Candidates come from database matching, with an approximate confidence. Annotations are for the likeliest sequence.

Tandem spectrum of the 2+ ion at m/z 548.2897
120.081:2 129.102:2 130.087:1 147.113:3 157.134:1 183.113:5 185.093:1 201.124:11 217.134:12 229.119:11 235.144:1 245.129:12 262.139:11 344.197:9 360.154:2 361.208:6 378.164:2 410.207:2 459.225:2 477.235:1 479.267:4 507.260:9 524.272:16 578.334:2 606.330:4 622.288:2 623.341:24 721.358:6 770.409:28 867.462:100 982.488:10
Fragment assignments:
147.11 y1+ +K
262.14 y2+ +D
361.21 y3+ +V
524.27 y4+ +Y
623.34 y5+ +V
770.41 y6+ +F
867.46 y7+ +P
982.49 y8+ +D
229.12 b2+ +ID
129.10 y1-H2O+
130.09 y1-NH3+
201.12 a2+
217.13 internal-PF-CO
245.13 internal-PF
344.20 internal-PFV
360.15 internal-DPF
378.16 internal-YVD
410.21 internal-FVY
459.23 internal-DPFV
477.24 internal-VYVD
507.26 internal-PFVY
606.33 internal-PFVYV
721.36 internal-PFVYVD
120.08 imm(F)
Match: IDPFVYVDK (very strong, 99%)
Mods: none
Monoisotopic mass: 1094.5648 Da
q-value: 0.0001
Observed mass: 1094.565 Da

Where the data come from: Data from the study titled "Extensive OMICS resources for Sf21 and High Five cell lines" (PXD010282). The study covers Spodoptera frugiperda and Trichoplusia ni. Experimental condition: strain: High Five; material: cells; extract: tryptic peptides, high pH reversed-phase prefractionated; method: MaxQuant Andromeda peak list, HCD FTMS. enzyme=trypsin. Fragments with a clear isotope pattern were recalculated as singly charged ions.